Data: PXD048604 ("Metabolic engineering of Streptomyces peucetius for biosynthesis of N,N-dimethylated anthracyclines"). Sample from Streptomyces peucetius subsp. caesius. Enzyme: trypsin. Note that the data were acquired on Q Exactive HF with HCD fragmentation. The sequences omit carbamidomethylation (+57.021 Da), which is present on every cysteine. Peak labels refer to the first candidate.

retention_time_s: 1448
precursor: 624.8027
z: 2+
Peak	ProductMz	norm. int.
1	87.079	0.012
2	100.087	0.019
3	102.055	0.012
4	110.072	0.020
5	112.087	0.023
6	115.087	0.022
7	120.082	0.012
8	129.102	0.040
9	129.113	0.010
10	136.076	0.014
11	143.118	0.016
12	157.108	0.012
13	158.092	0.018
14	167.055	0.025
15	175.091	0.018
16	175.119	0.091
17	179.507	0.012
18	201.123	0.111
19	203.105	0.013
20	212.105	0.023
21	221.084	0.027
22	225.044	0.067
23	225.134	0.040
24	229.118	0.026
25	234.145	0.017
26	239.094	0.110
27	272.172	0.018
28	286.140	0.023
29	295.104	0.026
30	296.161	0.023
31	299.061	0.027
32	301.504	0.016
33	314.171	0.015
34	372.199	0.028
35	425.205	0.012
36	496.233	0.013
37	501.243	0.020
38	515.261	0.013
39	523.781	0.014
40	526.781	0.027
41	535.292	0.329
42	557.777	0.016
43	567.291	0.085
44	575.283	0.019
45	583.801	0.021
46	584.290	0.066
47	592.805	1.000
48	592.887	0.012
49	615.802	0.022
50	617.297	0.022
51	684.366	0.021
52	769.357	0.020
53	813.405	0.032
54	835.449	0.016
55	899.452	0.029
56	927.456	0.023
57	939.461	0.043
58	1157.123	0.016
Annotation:
ion	m/z
y1	175.119
y9++	567.291
b2	229.118
b3	286.140
b6	684.366
b7	813.405
b8	927.456
y1-H2O	157.108
y1-NH3	158.092
y3-CH4SO	372.199
y4-CH4SO	501.243
y9-CH4SO++	535.292
a2	201.123
p-CH4SO++	592.805
p-H2O++	615.802
imm(E)	102.055
imm(R-NH3)	112.087
imm(R)	129.113
Likeliest peptide: DLGLREENM[Oxidation]R (confidence 99%)
Precursor mass error: -1.6 ppm
Matched intensity: 66%
Bond coverage: 7 of 9
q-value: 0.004
Observed mass: 1247.591 Da
Stretches of unproven order: L4-E6